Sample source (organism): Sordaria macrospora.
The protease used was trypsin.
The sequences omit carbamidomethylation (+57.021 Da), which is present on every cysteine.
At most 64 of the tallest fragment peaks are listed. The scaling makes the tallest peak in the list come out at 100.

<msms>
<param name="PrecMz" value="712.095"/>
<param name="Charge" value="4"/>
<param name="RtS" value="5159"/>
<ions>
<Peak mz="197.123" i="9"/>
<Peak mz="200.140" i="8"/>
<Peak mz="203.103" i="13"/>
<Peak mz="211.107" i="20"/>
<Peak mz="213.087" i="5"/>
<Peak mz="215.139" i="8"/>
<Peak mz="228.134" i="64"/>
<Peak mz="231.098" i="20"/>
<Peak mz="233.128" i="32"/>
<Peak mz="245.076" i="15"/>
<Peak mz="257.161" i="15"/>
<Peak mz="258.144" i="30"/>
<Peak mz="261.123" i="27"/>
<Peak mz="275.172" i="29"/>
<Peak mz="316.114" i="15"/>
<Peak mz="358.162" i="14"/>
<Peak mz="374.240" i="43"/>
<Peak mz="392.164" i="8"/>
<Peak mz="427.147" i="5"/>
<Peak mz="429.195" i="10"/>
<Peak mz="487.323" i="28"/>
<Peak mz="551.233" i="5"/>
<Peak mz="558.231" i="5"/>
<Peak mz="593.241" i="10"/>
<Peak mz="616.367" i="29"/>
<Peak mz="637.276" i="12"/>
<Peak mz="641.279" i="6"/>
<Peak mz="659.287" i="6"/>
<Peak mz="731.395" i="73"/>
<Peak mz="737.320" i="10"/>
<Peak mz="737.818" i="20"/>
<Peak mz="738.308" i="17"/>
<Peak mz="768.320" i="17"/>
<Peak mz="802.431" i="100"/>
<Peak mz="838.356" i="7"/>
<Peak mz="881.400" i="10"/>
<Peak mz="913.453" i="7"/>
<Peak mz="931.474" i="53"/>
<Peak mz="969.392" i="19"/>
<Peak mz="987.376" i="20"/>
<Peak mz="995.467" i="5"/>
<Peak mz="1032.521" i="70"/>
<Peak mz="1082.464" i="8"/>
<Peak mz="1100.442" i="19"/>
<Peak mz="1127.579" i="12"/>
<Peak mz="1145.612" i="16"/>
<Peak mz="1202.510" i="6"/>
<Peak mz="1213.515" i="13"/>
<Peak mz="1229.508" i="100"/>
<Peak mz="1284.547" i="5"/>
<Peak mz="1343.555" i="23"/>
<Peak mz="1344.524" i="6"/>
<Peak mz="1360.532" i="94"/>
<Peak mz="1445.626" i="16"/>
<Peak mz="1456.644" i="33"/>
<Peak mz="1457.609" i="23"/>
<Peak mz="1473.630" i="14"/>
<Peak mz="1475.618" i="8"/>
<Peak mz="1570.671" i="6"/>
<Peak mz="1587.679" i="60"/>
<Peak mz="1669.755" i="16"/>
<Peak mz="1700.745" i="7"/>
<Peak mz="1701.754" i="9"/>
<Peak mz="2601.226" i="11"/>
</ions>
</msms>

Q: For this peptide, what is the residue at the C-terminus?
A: K = lysine.

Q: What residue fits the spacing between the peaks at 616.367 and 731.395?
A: The interval measures 115.028 and matches aspartate (D), residue mass 115.027.

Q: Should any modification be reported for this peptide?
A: No modifications to list.

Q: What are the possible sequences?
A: INPYMSNPCHIEMILTEADEIVQK (near certain)

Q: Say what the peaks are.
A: y2 at 275.172, y3 at 374.240, y4 at 487.323, y5 at 616.367, y6 at 731.395, y7 at 802.431, y8 at 931.474, y9 at 1032.521, y10 at 1145.612, b2 at 228.134, b12 at 1456.644, b13 at 1587.679, b14 at 1700.745, y2-H2O at 257.161, y2-NH3 at 258.144, y22-NH3 at 2601.226, b2-NH3 at 211.107, a2 at 200.140, internal-TE-CO at 203.103, internal-TE-H2O at 213.087, internal-LT at 215.139, internal-TE at 231.098, internal-PY-CO at 233.128, internal-DE at 245.076, internal-PY at 261.123, internal-EAD at 316.114, internal-DEI at 358.162, internal-PYM at 392.164, internal-ADEI at 429.195, internal-PYMSN at 593.241, internal-PCHIE at 637.276, internal-PCHIEM at 768.320, b14 13C at 1701.754